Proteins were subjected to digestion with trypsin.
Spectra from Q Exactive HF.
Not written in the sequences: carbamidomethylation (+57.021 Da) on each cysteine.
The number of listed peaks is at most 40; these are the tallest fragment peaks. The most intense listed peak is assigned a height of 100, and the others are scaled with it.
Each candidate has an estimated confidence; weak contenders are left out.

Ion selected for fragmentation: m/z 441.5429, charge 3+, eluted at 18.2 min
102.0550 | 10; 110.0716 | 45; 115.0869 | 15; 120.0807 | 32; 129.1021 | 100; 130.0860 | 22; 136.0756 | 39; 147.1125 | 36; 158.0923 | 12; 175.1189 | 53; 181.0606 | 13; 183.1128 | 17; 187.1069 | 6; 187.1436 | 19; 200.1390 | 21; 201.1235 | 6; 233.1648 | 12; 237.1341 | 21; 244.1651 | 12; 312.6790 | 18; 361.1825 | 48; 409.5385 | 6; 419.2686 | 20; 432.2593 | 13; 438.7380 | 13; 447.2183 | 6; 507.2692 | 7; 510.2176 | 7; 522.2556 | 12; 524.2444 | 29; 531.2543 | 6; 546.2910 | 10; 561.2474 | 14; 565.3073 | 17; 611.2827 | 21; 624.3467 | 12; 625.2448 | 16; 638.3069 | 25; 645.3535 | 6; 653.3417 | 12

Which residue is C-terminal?
Arginine, symbol R.

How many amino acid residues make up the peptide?
11 residues long.

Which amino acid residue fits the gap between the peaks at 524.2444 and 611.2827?
Gap: 87.0383 | Match: serine (S) | Residue mass: 87.0320

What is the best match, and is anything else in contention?
1. VHTINM[Oxidation]SYGER | 99%

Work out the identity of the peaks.
  175.1189 y1
  361.1825 y3
  524.2444 y4
  611.2827 y5
  237.1341 b2
  565.3073 b5
  158.0923 y1-NH3
  102.0550 imm. E
  110.0716 imm. H
  136.0756 imm. Y

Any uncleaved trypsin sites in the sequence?
Missed cleavages: none.

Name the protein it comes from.
Tripeptidyl-peptidase 2 (100122357, A0A7M7IQV3), residues 325 to 335.